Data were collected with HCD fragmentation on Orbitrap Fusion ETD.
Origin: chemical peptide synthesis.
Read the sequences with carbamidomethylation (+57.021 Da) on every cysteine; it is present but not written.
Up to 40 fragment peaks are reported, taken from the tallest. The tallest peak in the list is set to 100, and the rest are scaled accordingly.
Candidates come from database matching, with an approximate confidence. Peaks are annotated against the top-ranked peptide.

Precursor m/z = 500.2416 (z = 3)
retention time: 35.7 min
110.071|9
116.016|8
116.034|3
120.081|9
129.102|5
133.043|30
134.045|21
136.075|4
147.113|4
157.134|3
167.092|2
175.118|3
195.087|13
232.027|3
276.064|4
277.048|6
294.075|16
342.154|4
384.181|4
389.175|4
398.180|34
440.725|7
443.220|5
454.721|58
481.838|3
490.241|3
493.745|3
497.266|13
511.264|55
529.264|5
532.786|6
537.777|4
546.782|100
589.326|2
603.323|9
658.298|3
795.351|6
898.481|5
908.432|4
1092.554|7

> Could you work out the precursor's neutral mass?
Taking the proton mass 1.00728 off the m/z and then multiplying by 3 gives 1497.703 Da.

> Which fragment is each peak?
134.045 [y1], 294.075 [y2], 195.087 [b2], 342.154 [b3], 658.298 [b6], 795.351 [b7], 398.180 [b7^2], 908.432 [b8], 454.721 [b8^2], 511.264 [b9^2], 1092.554 [b10], 546.782 [b10^2], 603.323 [b11^2], 116.034 [y1-H2O], 276.064 [y2-H2O], 389.175 [b7-H2O^2], 537.777 [b10-H2O^2], 167.092 [a2], 110.071 [H immonium], 120.081 [F immonium], 133.043 [C(cam) immonium]

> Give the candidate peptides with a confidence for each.
GHFNTTHLLALCD (99%)

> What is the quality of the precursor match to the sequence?
theoretical_mz=500.2418; error=-0.3 ppm.

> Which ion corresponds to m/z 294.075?
The peak at m/z 294.075 comes from y2, that is, the last 2 residues (CD), charge 1+.

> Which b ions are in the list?
b2, b3, b6, b7, b8, b9, b10 and b11.

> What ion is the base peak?
m/z 546.782 is due to b10^2, that is, the first 10 residues (GHFNTTHLLA), charge 2+.